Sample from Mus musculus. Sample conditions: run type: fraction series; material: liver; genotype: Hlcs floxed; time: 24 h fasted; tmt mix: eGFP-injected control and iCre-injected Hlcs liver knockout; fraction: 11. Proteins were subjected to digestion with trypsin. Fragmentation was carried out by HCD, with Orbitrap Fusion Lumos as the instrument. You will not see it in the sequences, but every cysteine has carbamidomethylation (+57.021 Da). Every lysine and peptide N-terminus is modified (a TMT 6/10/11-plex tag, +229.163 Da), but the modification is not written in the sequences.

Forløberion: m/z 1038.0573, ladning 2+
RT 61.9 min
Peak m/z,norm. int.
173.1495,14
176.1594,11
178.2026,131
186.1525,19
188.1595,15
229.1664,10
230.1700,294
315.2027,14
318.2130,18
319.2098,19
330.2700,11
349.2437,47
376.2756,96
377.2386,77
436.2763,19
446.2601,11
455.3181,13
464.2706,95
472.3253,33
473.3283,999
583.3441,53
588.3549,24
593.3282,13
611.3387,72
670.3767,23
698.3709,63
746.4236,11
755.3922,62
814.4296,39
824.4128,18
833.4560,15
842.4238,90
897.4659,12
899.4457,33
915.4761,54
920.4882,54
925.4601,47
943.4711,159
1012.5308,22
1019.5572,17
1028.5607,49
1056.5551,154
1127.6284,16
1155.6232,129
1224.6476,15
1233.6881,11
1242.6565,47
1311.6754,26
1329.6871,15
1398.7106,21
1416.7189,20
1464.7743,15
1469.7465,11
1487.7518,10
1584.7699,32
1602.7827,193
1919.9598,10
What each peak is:
y2 473.3283
cleaved tag 230.1700
b14 1602.7827
b7 943.4711
b8 1056.5551
b9 1155.6232
y1 376.2756
b2 464.2706
b6 842.4238
b1 377.2386
b3 611.3387
b4 698.3709
b5 755.3922
y7 920.4882
a7 915.4761
a3 583.3441
a8 1028.5607
b10 1242.6565
b7-H2O 925.4601
a1 349.2437
a6 814.4296
b14-H2O 1584.7699
b11-H2O 1311.6754
y3 588.3549
a4 670.3767
b12-H2O 1398.7106
b12 1416.7189
a2 436.2763
b6-H2O 824.4128
y8 1019.5572
a9 1127.6284
b11 1329.6871
b10-H2O 1224.6476
y6 833.4560
y13 1464.7743
y2-H2O 455.3181
b3-H2O 593.3282
b13-H2O 1469.7465
y5 746.4236
y10 1233.6881
b2-H2O 446.2601
b13 1487.7518
Candidates, best first: {"FSFSGSTLVSSSADPK": "very strong"}
Mods: only the fixed ones
Molecular formula: C87[13C]8H149N19[15N]2O30
Monoisotopic mass: 2074.0988 Da
Intensity explained: 90%
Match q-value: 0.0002
Order not shown by the fragments: none